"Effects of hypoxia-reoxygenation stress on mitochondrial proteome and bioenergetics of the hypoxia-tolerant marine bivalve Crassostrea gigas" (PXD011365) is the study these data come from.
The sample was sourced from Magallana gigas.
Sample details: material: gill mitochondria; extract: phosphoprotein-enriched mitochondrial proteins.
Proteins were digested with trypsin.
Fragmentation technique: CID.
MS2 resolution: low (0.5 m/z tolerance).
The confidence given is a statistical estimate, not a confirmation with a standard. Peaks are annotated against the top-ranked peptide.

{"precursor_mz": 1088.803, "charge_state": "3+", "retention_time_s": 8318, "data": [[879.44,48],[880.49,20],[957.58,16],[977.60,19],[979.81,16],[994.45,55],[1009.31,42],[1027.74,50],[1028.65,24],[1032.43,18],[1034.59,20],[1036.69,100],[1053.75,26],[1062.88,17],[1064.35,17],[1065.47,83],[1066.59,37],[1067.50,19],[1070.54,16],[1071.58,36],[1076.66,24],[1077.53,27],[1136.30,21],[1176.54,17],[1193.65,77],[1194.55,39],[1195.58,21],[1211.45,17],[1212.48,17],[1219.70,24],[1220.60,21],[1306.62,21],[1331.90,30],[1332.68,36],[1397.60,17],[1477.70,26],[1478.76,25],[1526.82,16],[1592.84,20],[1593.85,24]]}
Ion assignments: 879.44 -> y7, 994.45 -> y8 +D, 1065.47 -> y9 +A, 1306.62 -> y11 +LQ, 1477.70 -> y13 +GN, 1027.74 -> y17++, 1331.90 -> y22++, 977.60 -> b8, 1211.45 -> b10 +SF, 1397.60 -> b11 +W, 979.81 -> b16++, 1036.69 -> b17++ +L, 1136.30 -> b19++ +QA, 1176.54 -> y10-NH3, 1193.65 -> b20++ or y10, 880.49 -> y7 iso1, 1066.59 -> y9 iso1, 1478.76 -> y13 iso1
What it could be:
1) GKEQC(cam)PNYSFWQDFGNLQADGC(cam)DLVC(cam)R, probability 0.90
Formula: C139H202N40O46S3 | Monoisotopic mass: 3263.3859 Da | Intensity explained: 57% | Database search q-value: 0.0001 | Precursor neutral mass: 3263.387 Da